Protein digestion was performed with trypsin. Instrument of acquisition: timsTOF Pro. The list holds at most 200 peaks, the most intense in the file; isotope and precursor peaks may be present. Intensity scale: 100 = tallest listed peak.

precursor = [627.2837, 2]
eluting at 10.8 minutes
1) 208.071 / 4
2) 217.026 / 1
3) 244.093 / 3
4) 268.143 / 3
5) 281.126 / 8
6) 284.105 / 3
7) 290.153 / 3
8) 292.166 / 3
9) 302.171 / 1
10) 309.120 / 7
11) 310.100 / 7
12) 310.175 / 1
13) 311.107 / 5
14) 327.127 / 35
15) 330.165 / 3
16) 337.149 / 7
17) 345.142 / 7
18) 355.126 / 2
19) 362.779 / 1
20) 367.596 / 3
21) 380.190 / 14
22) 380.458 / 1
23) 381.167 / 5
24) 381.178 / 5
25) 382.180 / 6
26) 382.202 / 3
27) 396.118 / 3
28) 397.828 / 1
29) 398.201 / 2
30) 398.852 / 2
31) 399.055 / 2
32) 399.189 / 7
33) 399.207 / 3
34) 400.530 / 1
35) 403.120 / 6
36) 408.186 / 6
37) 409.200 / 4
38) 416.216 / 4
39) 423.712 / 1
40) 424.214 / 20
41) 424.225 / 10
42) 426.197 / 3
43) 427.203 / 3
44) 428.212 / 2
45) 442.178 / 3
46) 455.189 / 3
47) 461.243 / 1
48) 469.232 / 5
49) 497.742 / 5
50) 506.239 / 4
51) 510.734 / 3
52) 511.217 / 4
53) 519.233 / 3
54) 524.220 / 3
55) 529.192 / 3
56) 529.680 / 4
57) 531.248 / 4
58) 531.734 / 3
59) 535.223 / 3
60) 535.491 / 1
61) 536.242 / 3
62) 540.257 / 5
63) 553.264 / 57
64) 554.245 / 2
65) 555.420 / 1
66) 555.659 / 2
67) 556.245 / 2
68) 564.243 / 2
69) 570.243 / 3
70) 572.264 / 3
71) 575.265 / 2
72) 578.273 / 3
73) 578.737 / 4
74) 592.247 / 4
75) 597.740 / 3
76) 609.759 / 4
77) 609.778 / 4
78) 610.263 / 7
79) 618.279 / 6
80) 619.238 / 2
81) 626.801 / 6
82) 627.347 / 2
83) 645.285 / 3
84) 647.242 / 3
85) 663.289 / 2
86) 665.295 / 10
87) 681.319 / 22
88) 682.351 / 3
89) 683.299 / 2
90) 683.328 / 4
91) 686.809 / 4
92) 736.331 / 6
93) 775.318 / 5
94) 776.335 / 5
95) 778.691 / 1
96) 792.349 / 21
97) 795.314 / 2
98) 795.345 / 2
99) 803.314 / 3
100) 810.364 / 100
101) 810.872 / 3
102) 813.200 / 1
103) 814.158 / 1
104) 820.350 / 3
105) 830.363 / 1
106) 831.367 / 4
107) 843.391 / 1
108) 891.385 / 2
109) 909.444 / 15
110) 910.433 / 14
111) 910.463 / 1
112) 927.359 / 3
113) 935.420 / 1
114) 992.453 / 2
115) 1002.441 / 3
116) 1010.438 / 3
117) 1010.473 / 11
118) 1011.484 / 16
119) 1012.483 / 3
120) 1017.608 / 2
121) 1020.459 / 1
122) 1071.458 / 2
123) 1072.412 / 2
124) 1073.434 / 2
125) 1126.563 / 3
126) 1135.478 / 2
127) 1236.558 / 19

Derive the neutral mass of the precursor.
Mass (neutral) 1252.553 Da, computed as (m/z − 1.00728) × 2.

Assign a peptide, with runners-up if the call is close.
ENTVEQENYK
Assignment confidence: 0.99

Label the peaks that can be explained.
244.09	b2
292.17	y2-18
310.18	y2
327.13	b3-18
330.17	internal TVE
345.14	b3
424.21	y3
426.20	b4-18
536.24	y4-17
553.26	y4
554.25	y9-17^2
618.28	prec-18^2
681.32	y5
683.30	b6-18
792.35	y6-18
810.36	y6
830.36	b7
909.44	y7
927.36	b8-17
992.45	y8-18
1010.47	y8

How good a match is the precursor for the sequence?
The error is -3.4 ppm relative to the theoretical m/z of 627.2859.

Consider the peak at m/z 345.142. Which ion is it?
The peak at m/z 345.142 is the ion b3, which here means the first 3 residues (ENT), charge 1+.